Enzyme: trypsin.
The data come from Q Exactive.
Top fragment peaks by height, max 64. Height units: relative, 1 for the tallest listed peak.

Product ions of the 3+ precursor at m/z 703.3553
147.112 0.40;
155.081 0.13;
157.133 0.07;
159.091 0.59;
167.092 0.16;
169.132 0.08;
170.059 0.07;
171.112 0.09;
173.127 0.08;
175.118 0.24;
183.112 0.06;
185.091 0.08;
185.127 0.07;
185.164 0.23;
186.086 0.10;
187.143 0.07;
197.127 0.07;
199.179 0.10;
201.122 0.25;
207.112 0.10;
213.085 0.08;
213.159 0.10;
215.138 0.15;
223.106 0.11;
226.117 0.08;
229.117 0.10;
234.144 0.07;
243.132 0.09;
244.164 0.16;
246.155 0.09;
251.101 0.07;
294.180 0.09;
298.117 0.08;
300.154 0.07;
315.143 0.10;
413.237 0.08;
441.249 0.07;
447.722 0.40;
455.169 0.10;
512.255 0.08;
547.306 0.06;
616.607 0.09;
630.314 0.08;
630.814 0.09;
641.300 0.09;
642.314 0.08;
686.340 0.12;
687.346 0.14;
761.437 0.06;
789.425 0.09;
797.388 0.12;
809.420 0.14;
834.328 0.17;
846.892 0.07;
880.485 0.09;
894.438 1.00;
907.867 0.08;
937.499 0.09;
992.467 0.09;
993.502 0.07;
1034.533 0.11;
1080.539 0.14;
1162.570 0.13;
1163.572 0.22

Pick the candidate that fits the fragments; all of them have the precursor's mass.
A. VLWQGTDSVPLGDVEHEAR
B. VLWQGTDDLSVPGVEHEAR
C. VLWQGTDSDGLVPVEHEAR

B, peptide VLWQGTDDLSVPGVEHEAR. Matched b and y ions stand at 5 for A, 10 for B and 5 for C.

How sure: 99%
Marked peaks: Imm-W at 159.091; y1+ at 175.118; a2+ at 185.164; b2+ at 213.159; y2+ at 246.155; y8++ at 447.722; y4+ at 512.255; y5+ at 641.300; y7+ at 797.388; y16-NH3++ at 846.892; y8+ at 894.438; y9+ at 993.502; y10+ at 1080.539